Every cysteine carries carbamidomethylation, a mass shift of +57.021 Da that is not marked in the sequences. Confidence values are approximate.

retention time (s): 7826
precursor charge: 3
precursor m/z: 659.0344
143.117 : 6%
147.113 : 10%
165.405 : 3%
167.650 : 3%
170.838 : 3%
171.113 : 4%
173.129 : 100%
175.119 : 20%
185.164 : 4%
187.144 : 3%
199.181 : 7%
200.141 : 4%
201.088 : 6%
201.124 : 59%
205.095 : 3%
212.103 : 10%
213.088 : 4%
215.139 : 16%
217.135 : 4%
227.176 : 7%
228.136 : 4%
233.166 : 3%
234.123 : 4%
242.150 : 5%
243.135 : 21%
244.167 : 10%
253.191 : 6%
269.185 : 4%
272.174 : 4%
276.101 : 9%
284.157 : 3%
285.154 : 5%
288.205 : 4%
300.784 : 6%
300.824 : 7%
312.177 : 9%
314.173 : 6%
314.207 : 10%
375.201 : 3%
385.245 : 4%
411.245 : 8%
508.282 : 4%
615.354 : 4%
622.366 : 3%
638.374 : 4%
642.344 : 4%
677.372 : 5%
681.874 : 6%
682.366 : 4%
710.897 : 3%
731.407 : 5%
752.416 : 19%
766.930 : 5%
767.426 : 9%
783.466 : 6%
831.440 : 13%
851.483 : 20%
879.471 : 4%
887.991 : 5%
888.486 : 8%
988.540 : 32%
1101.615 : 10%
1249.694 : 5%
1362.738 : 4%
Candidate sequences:
1. SLLEAVNFLHVNNIVHR: almost certain, 99%
Mods: none
Chemical formula: C89H143N27O24
Monoisotopic mass: 1974.0799 Da
Precursor mass error: +0.7 ppm
Share of listed intensity explained: 73%
Cleavages seen: 13 of 16
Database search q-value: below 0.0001
Organism: Rattus norvegicus
Observed mass: 1974.081 Da
Peak annotations: a2 (173.129), b2 (201.124), y8 (988.540), int. LE (243.135), y1 (175.119), y7 (851.483), y6 (752.416), int. LE-CO (215.139), y14++ (831.440), y9 (1101.615), b3 (314.207), y2 (312.177), y3 (411.245), y15++ iso1 (888.486), int. LL-CO (199.181), int. LL (227.176), int. LEA (314.173), y11++ (681.874), int. EA (201.088), int. AV-CO (143.117), y12++ (731.407), int. AVN (285.154), y15++ (887.991), y13++ (766.930), y15-NH3++ (879.471), y11 (1362.738), int. NI (228.136), int. AV (171.113), y5 (638.374), int. NI-CO (200.141), int. NFL (375.201)

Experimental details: Biological source: Rattus norvegicus. Proteolytic enzyme: trypsin. Spectra from Q Exactive, fragmentation method HCD.